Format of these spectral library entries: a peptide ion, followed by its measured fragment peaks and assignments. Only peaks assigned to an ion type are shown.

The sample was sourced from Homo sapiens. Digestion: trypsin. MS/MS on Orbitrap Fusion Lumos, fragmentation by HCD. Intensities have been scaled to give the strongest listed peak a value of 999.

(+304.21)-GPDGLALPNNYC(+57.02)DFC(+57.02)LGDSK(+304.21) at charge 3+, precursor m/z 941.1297
212.102 81 int(PN)
276.064 44 int(C(+57.02)D)
305.214 47 cleaved tag
326.145 152 int(PNN)
362.236 59 b1
423.133 40 int(C(+57.02)DF)
451.320 206 y1
489.208 101 int(PNNY)
538.352 279 y2
574.315 160 b3
631.337 194 b4
653.379 114 y3
710.400 510 y4
716.426 83 a5
744.421 301 b5
764.266 120 int(PNNYC(+57.02)D)
787.463 53 a6
815.458 784 b6
823.484 214 y5
900.547 122 a7
928.542 999 b7
947.425 60 y13++
983.515 191 y6
1130.584 102 y7
1139.640 45 b9
1245.610 80 y8
1405.641 125 y9
1416.746 42 b11
1568.704 37 y10
1821.845 33 b14-NH3
1893.842 40 y13
Confidence in the match: near certain

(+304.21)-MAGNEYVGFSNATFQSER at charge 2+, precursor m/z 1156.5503
175.119 406 y1
305.214 210 cleaved tag
408.260 371 a1
436.255 745 b1
507.292 373 b2
767.370 266 y6
807.401 457 b5
970.461 773 b6
1039.480 250 y9
1069.532 782 b7
1126.544 275 b8
1148.036 464 precursor-NH3++
1243.571 999 y11
1342.635 669 y12
1505.700 704 y13
1805.803 243 y16
1806.817 390 y16 M+1
1876.839 545 y17
Confidence in the match: near certain

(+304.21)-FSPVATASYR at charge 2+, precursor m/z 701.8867
175.119 545 y1
321.156 206 y2-NH3
424.288 268 a1
452.283 673 b1
539.315 604 b2
692.881 302 precursor-H2O++
735.436 394 b4
806.473 402 b5
864.457 828 y8
907.521 223 b6
951.489 999 y9
Confidence in the match: near certain

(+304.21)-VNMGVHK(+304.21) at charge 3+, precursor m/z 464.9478
110.071 664 H immonium
294.693 893 y2++
305.214 224 cleaved tag
376.288 88 a1
404.283 300 b1
451.320 884 y1
518.326 769 b2
588.379 560 y2
621.372 69 a3
649.366 179 b3
706.388 999 b4
744.469 120 y4
777.461 235 a5
805.456 379 b5
Confidence in the match: near certain